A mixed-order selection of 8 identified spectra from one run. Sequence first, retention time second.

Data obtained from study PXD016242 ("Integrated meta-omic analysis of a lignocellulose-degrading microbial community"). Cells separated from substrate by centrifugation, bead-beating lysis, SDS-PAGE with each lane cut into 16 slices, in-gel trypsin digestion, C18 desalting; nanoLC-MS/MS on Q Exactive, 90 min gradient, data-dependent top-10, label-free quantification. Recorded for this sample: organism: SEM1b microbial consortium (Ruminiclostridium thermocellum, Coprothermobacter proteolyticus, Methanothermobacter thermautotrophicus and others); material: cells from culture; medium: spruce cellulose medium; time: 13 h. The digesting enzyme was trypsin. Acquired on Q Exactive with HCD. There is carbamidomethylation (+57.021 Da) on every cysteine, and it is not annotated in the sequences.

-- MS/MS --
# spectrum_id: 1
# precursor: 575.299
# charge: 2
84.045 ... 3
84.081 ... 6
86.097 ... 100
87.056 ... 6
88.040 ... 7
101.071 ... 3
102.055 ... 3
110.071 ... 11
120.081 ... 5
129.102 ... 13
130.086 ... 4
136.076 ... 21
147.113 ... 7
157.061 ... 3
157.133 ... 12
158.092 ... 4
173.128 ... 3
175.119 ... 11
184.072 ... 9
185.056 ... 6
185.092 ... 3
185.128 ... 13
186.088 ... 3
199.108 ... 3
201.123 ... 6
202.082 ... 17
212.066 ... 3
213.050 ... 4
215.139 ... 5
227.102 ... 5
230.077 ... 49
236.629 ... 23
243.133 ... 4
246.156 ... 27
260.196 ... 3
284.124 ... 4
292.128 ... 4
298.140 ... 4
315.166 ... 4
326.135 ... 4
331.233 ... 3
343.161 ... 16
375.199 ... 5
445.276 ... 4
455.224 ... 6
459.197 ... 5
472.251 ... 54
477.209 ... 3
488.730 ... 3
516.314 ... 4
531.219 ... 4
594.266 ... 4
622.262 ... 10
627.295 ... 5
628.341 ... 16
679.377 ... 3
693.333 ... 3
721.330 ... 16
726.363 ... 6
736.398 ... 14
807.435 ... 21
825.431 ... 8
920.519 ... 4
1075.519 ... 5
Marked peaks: {"K-NH3 immonium": 84.081, "L/I immonium": 86.097, "a1": 87.056, "D immonium": 88.040, "y1-H2O": 129.102, "y1-NH3": 130.086, "Y immonium": 136.076, "y1": 147.113, "int(IA-CO)": 157.133, "int(AN-CO)": 158.092, "int(IA)": 185.128, "int(AN)": 186.088, "a2": 202.082, "b2-H2O": 212.066, "b2-NH3": 213.050, "b2": 230.077, "y2": 260.196, "int(AGY)": 292.128, "a3": 315.166, "b3-NH3": 326.135, "y3": 331.233, "b3": 343.161, "y4": 445.276, "y5": 516.314, "y6": 679.377, "y7": 736.398, "y8": 807.435, "y9": 920.519}
Proposed peptide: NDIAGYANALK [secure]
tR = 20.4 min

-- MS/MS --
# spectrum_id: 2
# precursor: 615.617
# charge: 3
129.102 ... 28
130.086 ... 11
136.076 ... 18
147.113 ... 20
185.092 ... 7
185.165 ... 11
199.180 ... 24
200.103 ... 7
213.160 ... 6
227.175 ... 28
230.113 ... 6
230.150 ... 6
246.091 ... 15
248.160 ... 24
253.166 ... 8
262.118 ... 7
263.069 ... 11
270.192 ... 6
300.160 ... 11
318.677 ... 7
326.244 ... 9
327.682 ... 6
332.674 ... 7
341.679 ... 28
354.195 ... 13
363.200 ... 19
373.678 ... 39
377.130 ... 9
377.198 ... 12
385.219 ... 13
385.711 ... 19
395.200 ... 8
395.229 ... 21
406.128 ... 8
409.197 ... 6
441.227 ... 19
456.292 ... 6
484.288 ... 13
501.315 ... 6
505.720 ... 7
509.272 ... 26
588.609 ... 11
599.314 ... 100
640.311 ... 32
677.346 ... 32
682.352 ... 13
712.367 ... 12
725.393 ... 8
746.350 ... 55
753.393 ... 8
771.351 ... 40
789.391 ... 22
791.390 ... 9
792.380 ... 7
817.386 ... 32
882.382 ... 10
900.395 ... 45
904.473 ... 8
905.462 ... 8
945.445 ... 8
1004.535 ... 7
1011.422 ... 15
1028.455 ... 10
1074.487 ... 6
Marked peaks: {"y1-H2O": 129.102, "y1-NH3": 130.086, "y1": 147.113, "int(AQ)": 200.103, "y2-H2O": 230.150, "int(MN)": 246.091, "y2": 248.160, "b2-NH3": 253.166, "int(NF)": 262.118, "int(DM(ox))": 263.069, "b2": 270.192, "b5++": 300.160, "b6++": 373.678, "int(MMN)": 377.130, "b3": 385.219, "y3": 395.229, "b7++": 409.197, "a4": 456.292, "b4": 484.288, "y8-H2O++": 505.720, "y4": 509.272, "b5": 599.314, "y5": 640.311, "b6-CH4SO": 682.352, "b6": 746.350, "b7-CH4SO": 753.393, "y6": 771.351, "a7": 789.391, "b7": 817.386, "y7-H2O": 882.382, "y7": 900.395, "b8": 945.445, "y8-NH3": 1011.422, "y8": 1028.455, "b9": 1074.487}
Proposed peptide: IRDVDM(ox)AQEMMNFTK [secure]
tR = 21.6 min

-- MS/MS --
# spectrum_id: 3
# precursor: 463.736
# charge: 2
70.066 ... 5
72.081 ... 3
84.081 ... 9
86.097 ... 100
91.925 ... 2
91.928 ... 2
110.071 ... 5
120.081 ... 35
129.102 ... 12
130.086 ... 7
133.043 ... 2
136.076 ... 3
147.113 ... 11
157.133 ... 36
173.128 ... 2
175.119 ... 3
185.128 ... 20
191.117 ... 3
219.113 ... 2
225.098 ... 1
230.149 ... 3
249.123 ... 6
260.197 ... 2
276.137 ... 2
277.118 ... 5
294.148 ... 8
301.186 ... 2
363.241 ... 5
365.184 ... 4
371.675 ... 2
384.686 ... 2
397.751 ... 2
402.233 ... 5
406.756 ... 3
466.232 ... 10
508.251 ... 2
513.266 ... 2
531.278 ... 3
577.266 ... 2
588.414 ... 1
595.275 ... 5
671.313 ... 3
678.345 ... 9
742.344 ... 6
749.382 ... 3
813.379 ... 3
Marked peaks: {"K-NH3 immonium": 84.081, "L/I immonium": 86.097, "F immonium": 120.081, "y1-H2O": 129.102, "y1-NH3": 130.086, "y1": 147.113, "a2": 157.133, "b2": 185.128, "int(AF-CO)": 191.117, "int(AF)": 219.113, "y2-CH4SO": 230.149, "y2-H2O": 276.137, "y2-NH3": 277.118, "y2": 294.148, "y3-CH4SO": 301.186, "y3": 365.184, "y6++": 371.675, "y4-CH4SO": 402.233, "y4": 466.232, "y5-CH4SO": 531.278, "y5-H2O": 577.266, "y5": 595.275, "y6-CH4SO": 678.345, "y6": 742.344, "y7-CH4SO": 749.382, "y7": 813.379}
Proposed peptide: LAFETAM(ox)K [secure]
tR = 14.7 min

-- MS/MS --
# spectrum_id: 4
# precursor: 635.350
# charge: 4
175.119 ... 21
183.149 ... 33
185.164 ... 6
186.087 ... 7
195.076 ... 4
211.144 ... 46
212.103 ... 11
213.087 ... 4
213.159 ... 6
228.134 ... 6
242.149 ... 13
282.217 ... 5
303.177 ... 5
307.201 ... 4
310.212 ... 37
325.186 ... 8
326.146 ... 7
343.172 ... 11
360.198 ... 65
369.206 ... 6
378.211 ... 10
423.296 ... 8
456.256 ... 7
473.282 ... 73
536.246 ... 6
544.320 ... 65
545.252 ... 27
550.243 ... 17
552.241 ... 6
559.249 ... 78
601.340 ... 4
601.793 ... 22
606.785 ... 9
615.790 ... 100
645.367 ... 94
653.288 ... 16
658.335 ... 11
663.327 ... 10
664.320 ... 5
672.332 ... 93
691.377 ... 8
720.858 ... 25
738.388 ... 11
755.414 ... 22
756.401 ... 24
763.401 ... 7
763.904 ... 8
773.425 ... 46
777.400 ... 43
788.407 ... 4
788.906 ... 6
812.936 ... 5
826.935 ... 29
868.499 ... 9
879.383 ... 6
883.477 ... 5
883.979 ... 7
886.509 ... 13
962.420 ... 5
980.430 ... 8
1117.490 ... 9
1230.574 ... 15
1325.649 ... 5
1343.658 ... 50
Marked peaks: {"y1": 175.119, "int(IP-CO)": 183.149, "int(IV-CO)": 185.164, "int(GQ)": 186.087, "int(IP)": 211.144, "int(IV)": 213.159, "int(LQ)": 242.149, "y2": 303.177, "int(PIV)": 310.212, "y3-NH3": 343.172, "y3": 360.198, "y7-H2O++": 378.211, "int(IPIV)": 423.296, "y4-NH3": 456.256, "y4": 473.282, "y5": 544.320, "b10-H2O++": 550.243, "b5": 552.241, "b10++": 559.249, "b11-H2O++": 606.785, "b11++": 615.790, "y6": 645.367, "b6": 653.288, "b12-H2O++": 663.327, "b12++": 672.332, "int(PETHLI)": 691.377, "b13++": 720.858, "y7-H2O": 755.414, "y7-NH3": 756.401, "y7": 773.425, "b14++": 777.400, "b15++": 826.935, "y8-H2O": 868.499, "b8": 879.383, "b16++": 883.477, "b16++ isotope": 883.979, "y8": 886.509, "b9-H2O": 962.420, "b9": 980.430, "b10": 1117.490, "b11": 1230.574, "b12-H2O": 1325.649, "b12": 1343.658}
Proposed peptide: IGEDHTPETHLIPIVLQTALGQR [secure]
tR = 41.7 min

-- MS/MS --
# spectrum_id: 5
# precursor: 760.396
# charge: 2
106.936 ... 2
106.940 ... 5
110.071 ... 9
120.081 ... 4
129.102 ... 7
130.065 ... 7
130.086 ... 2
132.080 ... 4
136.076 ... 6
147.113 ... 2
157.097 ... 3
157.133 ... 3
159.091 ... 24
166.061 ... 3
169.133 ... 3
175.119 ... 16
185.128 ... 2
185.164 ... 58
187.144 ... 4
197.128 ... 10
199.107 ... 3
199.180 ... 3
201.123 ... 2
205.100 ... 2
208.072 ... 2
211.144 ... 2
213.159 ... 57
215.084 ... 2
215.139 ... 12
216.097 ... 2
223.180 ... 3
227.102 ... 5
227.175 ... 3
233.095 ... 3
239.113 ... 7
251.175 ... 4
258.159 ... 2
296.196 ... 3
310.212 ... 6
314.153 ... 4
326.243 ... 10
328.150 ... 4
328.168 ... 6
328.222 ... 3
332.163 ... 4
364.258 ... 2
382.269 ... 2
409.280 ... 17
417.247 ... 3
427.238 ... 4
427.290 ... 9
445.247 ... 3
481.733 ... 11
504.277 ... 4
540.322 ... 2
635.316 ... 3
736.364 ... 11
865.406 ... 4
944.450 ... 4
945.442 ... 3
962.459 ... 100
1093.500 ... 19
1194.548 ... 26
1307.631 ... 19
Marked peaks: {"y1": 175.119, "a2": 185.164, "int(LT-CO)": 187.144, "int(LT-H2O)": 197.128, "int(PE-CO)": 199.107, "int(IL-CO)": 199.180, "int(SI)": 201.123, "int(TM-CO)": 205.100, "b2": 213.159, "int(TM-H2O)": 215.084, "int(LT)": 215.139, "int(PE)": 227.102, "int(IL)": 227.175, "int(TM)": 233.095, "int(ILT-H2O)": 310.212, "int(MSI-H2O)": 314.153, "b3": 326.243, "int(PET)": 328.150, "int(ILT)": 328.222, "int(MSI)": 332.163, "b4-H2O": 409.280, "y3": 417.247, "b4": 427.290, "y8++": 481.733, "y4": 504.277, "b5-H2O": 540.322, "y5": 635.316, "y6": 736.364, "y7": 865.406, "y8-H2O": 944.450, "y8-NH3": 945.442, "y8": 962.459, "y9": 1093.500, "y10": 1194.548, "y11": 1307.631}
Proposed peptide: VILTMPETMSIER [secure]
tR = 34.4 min

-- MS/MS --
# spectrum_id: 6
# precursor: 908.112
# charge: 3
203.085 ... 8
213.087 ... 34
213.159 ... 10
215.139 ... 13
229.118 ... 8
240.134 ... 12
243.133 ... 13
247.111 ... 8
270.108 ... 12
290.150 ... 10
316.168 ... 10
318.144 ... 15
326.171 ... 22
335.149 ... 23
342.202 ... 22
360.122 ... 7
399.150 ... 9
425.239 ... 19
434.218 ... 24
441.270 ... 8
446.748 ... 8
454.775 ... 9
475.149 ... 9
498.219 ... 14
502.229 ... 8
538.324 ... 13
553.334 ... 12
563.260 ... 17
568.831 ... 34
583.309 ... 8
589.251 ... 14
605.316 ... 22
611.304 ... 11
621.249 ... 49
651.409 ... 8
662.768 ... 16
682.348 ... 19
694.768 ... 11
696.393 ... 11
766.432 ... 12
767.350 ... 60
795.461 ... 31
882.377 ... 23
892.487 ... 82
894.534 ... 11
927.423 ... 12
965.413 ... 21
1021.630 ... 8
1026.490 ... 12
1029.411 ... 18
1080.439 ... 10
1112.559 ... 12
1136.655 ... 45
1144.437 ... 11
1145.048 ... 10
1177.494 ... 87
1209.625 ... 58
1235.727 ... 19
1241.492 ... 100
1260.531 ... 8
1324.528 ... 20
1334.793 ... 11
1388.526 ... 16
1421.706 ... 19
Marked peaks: {"int(PD)": 213.087, "int(LV)": 213.159, "a2": 215.139, "int(DL)": 229.118, "b2": 243.133, "int(VM(ox))": 247.111, "int(PDL)": 326.171, "y2": 335.149, "int(LLD)": 342.202, "int(M(ox)PD)": 360.122, "int(PDLV)": 425.239, "y3": 434.218, "int(DLVL)": 441.270, "b8++": 454.775, "int(PDM(ox)D)": 475.149, "int(PDLVL)": 538.324, "y4": 563.260, "b10++": 568.831, "b5": 583.309, "y10-CH4SO++": 589.251, "y10++": 621.249, "int(PDLVLL)": 651.409, "y11-CH4SO++": 662.768, "y11++": 694.768, "b6": 696.393, "y6": 767.350, "b7": 795.461, "y7": 882.377, "y8-CH4SO": 965.413, "b9": 1021.630, "y8": 1029.411, "y9-CH4SO": 1080.439, "b10": 1136.655, "y9": 1144.437, "b20++": 1145.048, "y10-CH4SO": 1177.494, "b11": 1235.727, "y10": 1241.492, "y11-CH4SO": 1324.528, "b12": 1334.793, "y11": 1388.526}
Proposed peptide: IEKPDLVLLDVVM(ox)PDM(ox)DGFEVCR [secure]
tR = 48.2 min

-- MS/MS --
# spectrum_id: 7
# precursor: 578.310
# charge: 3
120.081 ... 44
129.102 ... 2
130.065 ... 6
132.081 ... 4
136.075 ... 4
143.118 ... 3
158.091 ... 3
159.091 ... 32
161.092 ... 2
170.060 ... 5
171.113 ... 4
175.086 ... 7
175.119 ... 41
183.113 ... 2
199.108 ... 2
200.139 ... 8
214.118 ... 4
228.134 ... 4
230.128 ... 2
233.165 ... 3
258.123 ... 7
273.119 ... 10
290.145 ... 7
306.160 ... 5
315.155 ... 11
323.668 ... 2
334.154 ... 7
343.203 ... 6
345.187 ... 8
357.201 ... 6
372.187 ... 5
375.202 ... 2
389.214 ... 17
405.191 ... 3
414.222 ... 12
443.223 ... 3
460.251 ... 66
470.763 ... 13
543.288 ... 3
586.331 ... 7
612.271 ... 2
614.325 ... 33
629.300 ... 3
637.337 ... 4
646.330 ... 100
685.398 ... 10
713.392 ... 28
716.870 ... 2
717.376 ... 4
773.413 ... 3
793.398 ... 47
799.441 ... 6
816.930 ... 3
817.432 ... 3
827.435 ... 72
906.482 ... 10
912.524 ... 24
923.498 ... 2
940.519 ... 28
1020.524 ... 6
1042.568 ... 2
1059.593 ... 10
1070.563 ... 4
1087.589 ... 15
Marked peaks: {"F immonium": 120.081, "int(AV-CO)": 143.118, "y1-NH3": 158.091, "W immonium": 159.091, "a2": 161.092, "int(AV)": 171.113, "y1": 175.119, "int(PT)": 199.108, "int(NL-CO)": 200.139, "int(VN)": 214.118, "int(NL)": 228.134, "int(WA-CO)": 230.128, "int(WA)": 258.123, "y2-NH3": 273.119, "y2": 290.145, "int(FW-CO)": 306.160, "y5-NH3++": 315.155, "y5++": 323.668, "int(FW)": 334.154, "b3": 345.187, "b7++": 357.201, "y3-NH3": 372.187, "int(NLF)": 375.202, "y3": 389.214, "int(FWA)": 405.191, "b8++": 414.222, "y4-NH3": 443.223, "y4": 460.251, "b9++": 470.763, "b5": 543.288, "a6": 586.331, "b6": 614.325, "y5-NH3": 629.300, "b11++": 637.337, "y5": 646.330, "a7": 685.398, "b7": 713.392, "y6": 793.398, "a8": 799.441, "b8": 827.435, "y7": 906.482, "a9": 912.524, "b9-NH3": 923.498, "b9": 940.519, "y8": 1020.524, "a10": 1059.593, "b10-NH3": 1070.563, "b10": 1087.589}
Proposed peptide: STRPTAVNLFWAVDR [secure]
tR = 31.2 min

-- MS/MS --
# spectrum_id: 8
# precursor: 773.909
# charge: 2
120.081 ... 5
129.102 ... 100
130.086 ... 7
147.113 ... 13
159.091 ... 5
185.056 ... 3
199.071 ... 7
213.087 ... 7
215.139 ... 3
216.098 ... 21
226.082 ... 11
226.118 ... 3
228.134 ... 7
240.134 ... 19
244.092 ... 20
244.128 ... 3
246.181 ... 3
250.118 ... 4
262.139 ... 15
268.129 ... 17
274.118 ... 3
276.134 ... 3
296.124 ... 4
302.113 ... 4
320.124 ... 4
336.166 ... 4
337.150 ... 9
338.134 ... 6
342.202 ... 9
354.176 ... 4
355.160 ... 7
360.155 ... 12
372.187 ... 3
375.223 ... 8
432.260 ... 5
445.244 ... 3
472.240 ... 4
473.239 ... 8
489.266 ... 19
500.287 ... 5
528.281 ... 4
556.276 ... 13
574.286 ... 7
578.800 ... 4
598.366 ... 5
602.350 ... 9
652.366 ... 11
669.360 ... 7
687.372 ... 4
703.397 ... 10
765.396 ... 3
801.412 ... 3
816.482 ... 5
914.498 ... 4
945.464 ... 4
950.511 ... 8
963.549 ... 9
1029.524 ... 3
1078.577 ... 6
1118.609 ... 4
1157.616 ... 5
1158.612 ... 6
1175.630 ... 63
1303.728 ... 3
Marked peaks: {"F immonium": 120.081, "y1-H2O": 129.102, "y1-NH3": 130.086, "y1": 147.113, "int(PD)": 213.087, "int(LT)": 215.139, "a2": 216.098, "b2-H2O": 226.082, "int(IN)": 228.134, "b2": 244.092, "y2-H2O": 244.128, "y2": 262.139, "b3-H2O": 354.176, "b3-NH3": 355.160, "int(PDF)": 360.155, "b3": 372.187, "y3": 375.223, "y4-NH3": 472.240, "b8++": 473.239, "y4": 489.266, "int(PDFLT)": 574.286, "y5": 602.350, "y11++": 652.366, "int(PDFLTI)": 687.372, "y6": 703.397, "parent-NH3++": 765.396, "y7": 816.482, "b8": 945.464, "y8": 963.549, "y9": 1078.577, "y10-H2O": 1157.616, "y10-NH3": 1158.612, "y10": 1175.630, "y11": 1303.728}
Proposed peptide: NEKPDFLTINLDK [secure]
tR = 25.7 min